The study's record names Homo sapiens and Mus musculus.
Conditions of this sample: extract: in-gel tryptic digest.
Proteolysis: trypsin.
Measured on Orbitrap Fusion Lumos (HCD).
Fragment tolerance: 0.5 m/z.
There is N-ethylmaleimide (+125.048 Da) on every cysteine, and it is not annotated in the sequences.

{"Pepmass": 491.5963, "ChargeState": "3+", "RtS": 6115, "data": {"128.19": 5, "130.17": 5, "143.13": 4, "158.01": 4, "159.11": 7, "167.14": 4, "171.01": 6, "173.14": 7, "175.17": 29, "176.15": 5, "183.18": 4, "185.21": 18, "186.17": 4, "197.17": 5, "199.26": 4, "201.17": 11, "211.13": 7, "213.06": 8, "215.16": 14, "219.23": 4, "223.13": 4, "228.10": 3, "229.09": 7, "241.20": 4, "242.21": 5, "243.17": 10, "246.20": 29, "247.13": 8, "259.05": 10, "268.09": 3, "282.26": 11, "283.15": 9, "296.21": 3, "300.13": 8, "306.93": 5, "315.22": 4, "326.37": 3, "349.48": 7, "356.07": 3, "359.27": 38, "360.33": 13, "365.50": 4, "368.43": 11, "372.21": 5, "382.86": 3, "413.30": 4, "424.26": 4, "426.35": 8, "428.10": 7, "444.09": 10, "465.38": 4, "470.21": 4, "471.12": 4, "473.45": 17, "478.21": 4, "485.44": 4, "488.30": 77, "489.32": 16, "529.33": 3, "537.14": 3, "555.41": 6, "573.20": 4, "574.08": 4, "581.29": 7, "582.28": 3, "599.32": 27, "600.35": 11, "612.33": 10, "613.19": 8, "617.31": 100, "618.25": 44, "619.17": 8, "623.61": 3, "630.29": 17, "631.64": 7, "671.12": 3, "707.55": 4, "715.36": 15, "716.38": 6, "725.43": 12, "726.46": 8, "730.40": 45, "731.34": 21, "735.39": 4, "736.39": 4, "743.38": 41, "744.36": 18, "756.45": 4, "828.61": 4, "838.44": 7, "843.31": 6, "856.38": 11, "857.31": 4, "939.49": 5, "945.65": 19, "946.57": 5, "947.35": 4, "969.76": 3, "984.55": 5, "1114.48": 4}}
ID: (ac)-KEWSGLLEELAR (0.85)
Monoisotopic mass: 1471.7671 Da
Matched intensity: 55%
Cleavages seen: 9 of 11
Precursor neutral mass: 1471.767 Da
Peaks accounted for: 143.13 a1, 159.11 imm(W), 175.17 y1, 228.10 y2-H2O, 229.09 y2-NH3, 246.20 y2, 300.13 b2, 359.27 y3, 360.33 y3 isotope, 372.21 b6²⁺, 488.30 y4, 489.32 y4 isotope, 573.20 b4, 599.32 y5-H2O, 612.33 b5-H2O, 617.31 y5, 618.25 y5 isotope, 630.29 b5, 730.40 y6, 731.34 y6 isotope, 743.38 b6, 744.36 b6 isotope, 838.44 b7-H2O, 856.38 b7, 857.31 b7 isotope, 1114.48 b9